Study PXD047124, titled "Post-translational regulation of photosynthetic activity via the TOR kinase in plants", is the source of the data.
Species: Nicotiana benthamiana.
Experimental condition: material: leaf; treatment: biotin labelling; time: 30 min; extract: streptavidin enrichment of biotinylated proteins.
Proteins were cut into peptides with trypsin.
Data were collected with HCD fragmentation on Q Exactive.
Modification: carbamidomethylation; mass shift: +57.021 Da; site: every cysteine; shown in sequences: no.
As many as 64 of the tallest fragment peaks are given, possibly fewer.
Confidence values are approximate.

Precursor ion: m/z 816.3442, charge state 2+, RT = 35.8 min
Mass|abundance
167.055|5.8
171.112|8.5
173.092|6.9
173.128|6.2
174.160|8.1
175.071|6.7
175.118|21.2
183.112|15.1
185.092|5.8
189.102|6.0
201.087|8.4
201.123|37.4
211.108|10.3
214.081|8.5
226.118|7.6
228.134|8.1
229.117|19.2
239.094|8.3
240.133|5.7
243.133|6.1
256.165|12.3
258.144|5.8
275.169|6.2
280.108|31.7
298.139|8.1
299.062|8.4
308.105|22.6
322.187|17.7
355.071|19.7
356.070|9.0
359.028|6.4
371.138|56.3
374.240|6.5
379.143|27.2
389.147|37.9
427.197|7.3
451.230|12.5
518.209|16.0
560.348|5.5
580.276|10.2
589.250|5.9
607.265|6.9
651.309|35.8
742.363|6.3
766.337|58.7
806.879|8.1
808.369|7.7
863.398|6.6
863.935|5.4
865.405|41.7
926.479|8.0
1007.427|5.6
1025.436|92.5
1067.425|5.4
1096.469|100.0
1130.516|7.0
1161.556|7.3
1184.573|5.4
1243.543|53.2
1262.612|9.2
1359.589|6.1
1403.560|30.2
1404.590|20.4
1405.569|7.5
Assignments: int AE-CO 173.092, y1 175.118, int AE 201.087, a2 201.123, b2-H2O 211.108, b2 229.117, int CF 308.105, y2 322.187, b3-H2O 371.138, int CFA 379.143, b3 389.147, y3 451.230, b4-H2O 518.209, y4 580.276, b5-H2O 589.250, y5 651.309, y6 766.337, y7 865.405, y8-H2O 1007.427, y8 1025.436, y9 1096.469, y10 1243.543, y11 1403.560
Leading candidate: EVCFACVDAEEFR
Assignment confidence: 0.99
Close rivals: none
Molecular formula: C69H102N18O24S2; Cleavages seen: 11 of 12; Precursor neutral mass: 1630.674 Da; Order not shown by the fragments: E1-V2